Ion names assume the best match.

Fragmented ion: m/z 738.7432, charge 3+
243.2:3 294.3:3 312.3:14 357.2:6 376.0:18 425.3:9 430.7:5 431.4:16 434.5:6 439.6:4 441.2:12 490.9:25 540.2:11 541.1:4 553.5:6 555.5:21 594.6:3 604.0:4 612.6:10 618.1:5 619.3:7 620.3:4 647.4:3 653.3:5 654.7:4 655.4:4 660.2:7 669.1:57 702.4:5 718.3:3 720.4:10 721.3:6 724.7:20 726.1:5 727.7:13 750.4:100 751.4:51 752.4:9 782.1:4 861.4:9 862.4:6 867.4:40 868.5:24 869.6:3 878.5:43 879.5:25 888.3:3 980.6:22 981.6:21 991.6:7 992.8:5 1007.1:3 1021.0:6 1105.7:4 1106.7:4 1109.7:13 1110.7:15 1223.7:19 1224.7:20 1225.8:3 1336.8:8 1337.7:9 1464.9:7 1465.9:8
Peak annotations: 312.3 [y2+]; 441.2 [y3+]; 540.2 [y4+]; 653.3 [y5+]; 750.4 [y6+]; 376.0 [y6++]; 878.5 [y7+]; 991.6 [y8+]; 1105.7 [y9+]; 553.5 [y9++]; 618.1 [y10++]; 619.3 [b3+]; 720.4 [b4+]; 867.4 [b5+]; 980.6 [b6+]; 490.9 [b6++]; 1109.7 [b7+]; 555.5 [b7++]; 1223.7 [b8+]; 612.6 [b8++]; 1336.8 [b9+]; 669.1 [b9++]; 1464.9 [b10+]; 861.4 [y7-NH3+]; 702.4 [b4-H2O+]; 541.1 [y4+ M+1]; 620.3 [b3+ M+1]; 721.3 [b4+ M+1]; 751.4 [y6+ M+1]; 862.4 [y7-NH3+ M+1]; 868.5 [b5+ M+1]; 879.5 [y7+ M+1]; 992.8 [y8+ M+1]
Candidates, best first:
- (+229.16)-LFETFLENIQPIVEHR	very high
Elemental formula: C100[13C]4H161N24[15N]O28 | Monoisotopic mass: 2213.2047 Da | Species: Paratrimastix pyriformis | Precursor neutral mass: 2213.208 Da | Order taken from the database: L1-E3, H15-R16

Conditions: Organism(s): Paratrimastix pyriformis. Recorded for this sample: material: cells; tmt channels: differential centrifugation subcellular fractions (LOPIT). The protease used was trypsin. Acquisition details: instrument Orbitrap Fusion, fragmentation CID. Fragment masses are of low resolution, good to about 0.5 m/z.